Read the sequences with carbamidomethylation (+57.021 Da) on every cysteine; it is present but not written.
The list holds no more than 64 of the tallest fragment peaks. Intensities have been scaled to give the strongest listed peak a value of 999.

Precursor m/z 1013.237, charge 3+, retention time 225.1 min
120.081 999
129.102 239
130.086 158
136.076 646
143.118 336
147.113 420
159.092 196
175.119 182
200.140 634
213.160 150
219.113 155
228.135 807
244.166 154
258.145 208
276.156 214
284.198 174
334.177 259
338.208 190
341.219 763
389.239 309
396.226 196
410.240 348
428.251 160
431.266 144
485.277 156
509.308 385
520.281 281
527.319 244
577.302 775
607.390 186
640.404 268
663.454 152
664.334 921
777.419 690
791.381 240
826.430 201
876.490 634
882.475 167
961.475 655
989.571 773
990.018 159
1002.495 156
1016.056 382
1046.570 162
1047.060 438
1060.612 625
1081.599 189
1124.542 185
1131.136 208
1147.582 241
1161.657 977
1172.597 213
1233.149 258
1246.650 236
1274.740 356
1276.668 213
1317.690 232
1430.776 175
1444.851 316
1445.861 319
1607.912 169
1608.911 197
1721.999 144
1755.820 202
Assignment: NLISVIFCEAVAIYGLITAIVLSGMLEK, firm, 99%
Calculated monoisotopic mass: 3036.6643 Da; Intensity explained: 71%; Backbone bonds with an ion: 22 of 27; Source protein: V-type proton ATPase 16 kDa proteolipid subunit c (692859, Q2F630); Location: 88-115; Measured neutral mass: 3036.689 Da
Explained peaks:
120.081 999 Imm-F
129.102 239 y1-H2O+
130.086 158 y1-NH3+
136.076 646 Imm-Y
143.118 336 n/a
147.113 420 y1+
159.092 196 n/a
175.119 182 n/a
200.140 634 a2+
213.160 150 internal VI
219.113 155 n/a
228.135 807 b2+
244.166 154 n/a
258.145 208 y2-H2O+
276.156 214 y2+
284.198 174 internal VAI
334.177 259 internal IYG
338.208 190 n/a
341.219 763 b3+
389.239 309 y3+
396.226 196 n/a
410.240 348 b4-H2O+
428.251 160 b4+
431.266 144 n/a
485.277 156 n/a
509.308 385 b5-H2O+
520.281 281 y4+
527.319 244 b5+
577.302 775 y5+
607.390 186 n/a
640.404 268 b6+
663.454 152 n/a
664.334 921 y6+
777.419 690 y7+
791.381 240 n/a
826.430 201 n/a
876.490 634 y8+
882.475 167 n/a
961.475 655 n/a
989.571 773 y9+
990.018 159 n/a
1002.495 156 n/a
1016.056 382 n/a
1046.570 162 n/a
1047.060 438 n/a
1060.612 625 y10+
1081.599 189 n/a
1124.542 185 n/a
1131.136 208 n/a
1147.582 241 b10+
1161.657 977 y11+
1172.597 213 n/a
1233.149 258 n/a
1246.650 236 b11+
1274.740 356 y12+
1276.668 213 n/a
1317.690 232 b12+
1430.776 175 b13+
1444.851 316 y14+
1445.861 319 y14+ isotope
1607.912 169 y15+
1608.911 197 y15+ isotope
1721.999 144 n/a
1755.820 202 n/a

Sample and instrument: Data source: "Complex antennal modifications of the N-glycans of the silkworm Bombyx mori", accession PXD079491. Species of origin: Bombyx mori. Recorded for this sample: extract: HILIC glycopeptide enrichment, trypsin in-solution digest. Digestion: trypsin. The fragmentation method was HCD, and the measurements were made on Q Exactive HF.